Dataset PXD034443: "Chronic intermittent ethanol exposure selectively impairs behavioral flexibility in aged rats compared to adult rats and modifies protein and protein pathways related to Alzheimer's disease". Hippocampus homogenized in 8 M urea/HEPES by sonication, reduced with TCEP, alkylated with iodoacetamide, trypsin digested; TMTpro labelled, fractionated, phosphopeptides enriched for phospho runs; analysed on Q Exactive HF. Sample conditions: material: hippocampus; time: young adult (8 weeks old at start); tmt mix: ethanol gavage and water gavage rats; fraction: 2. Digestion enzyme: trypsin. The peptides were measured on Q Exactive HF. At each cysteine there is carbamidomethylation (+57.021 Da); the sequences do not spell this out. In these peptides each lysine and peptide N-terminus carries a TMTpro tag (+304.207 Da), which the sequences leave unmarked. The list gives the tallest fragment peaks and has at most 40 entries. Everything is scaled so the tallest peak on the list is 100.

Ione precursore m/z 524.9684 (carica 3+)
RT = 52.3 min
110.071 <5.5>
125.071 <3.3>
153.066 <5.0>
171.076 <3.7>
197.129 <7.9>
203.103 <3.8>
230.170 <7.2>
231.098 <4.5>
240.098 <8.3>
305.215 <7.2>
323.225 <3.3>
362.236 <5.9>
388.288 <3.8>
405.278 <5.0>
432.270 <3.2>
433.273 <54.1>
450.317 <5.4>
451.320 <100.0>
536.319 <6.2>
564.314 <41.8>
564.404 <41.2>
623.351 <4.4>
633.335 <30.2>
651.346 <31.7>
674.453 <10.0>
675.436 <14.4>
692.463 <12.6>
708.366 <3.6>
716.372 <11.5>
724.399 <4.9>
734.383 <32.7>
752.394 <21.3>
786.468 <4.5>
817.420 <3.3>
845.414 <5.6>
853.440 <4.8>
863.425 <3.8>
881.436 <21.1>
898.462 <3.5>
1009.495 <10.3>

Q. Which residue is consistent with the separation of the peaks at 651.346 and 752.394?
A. The residue mass of threonine (T) is 101.048, which matches the gap of 101.048.

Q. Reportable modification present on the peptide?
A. Nope.

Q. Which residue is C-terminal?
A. Lysine, K.

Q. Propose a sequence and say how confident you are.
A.
  GAMSTEQIK (0.99)

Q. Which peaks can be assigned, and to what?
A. y1 (451.320), y2 (564.404), y3 (692.463), b1 (362.236), b2 (433.273), b3 (564.314), b4 (651.346), b5 (752.394), b6 (881.436), b7 (1009.495), y3-H2O (674.453), y3-NH3 (675.436), b4-H2O (633.335), b5-H2O (734.383), b6-H2O (863.425), a2 (405.278), a3 (536.319), a4 (623.351), a5 (724.399), a6 (853.440), int TE-CO (203.103), int TE (231.098), cleaved tag (305.215)